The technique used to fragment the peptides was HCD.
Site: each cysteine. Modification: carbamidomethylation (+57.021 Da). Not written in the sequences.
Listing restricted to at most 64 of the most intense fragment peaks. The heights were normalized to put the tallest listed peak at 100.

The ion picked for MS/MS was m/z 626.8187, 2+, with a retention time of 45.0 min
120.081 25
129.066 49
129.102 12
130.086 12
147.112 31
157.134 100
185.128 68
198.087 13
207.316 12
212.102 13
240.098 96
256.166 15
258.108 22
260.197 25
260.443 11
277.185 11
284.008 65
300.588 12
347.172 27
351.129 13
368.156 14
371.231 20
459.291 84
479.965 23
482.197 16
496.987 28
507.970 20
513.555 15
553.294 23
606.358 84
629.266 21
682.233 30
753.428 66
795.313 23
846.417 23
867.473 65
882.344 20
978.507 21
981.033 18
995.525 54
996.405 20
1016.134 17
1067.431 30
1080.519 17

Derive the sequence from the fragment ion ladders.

For precursor m/z 626.8187 and charge 2+: neutral mass 1251.623 Da.

y ions read from the C-terminal end; the starting point is water plus a proton (19.018):
y1 147.112: +128.094 = K
y2 260.197: +113.085 = L/I
y4 459.291: +199.094 = a gap, perhaps A + Q
y5 606.358: +147.067 = F
y6 753.428: +147.070 = F
y7 867.473: +114.045 = N
y8 995.525: +128.052 = Q
Last y ion to MH+: 257.11 = a gap, perhaps A + W, or E + Q

Combined: (257.11 Da)QNFF(199.094 Da)LK. These steps give only the mass of each gap. Each L may be isoleucine.

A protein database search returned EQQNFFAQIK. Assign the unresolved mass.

257.11 Da is EQ, whose residues add up to 257.101.
199.094 Da is AQ, whose residues add up to 199.096.
Its calculated mass is 1251.625 Da, and the precursor gives 1251.623.

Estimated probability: 99%
Matched peaks: 120.081 [imm(F)], 129.102 [y1-H2O], 130.086 [y1-NH3], 147.112 [y1], 240.098 [b2-H2O], 258.108 [b2], 260.197 [y2], 347.172 [internal-FAQ], 368.156 [b3-H2O], 371.231 [y3-NH3], 459.291 [y4], 482.197 [b4-H2O], 606.358 [y5], 629.266 [b5-H2O], 753.428 [y6], 867.473 [y7], 978.507 [y8-NH3], 995.525 [y8]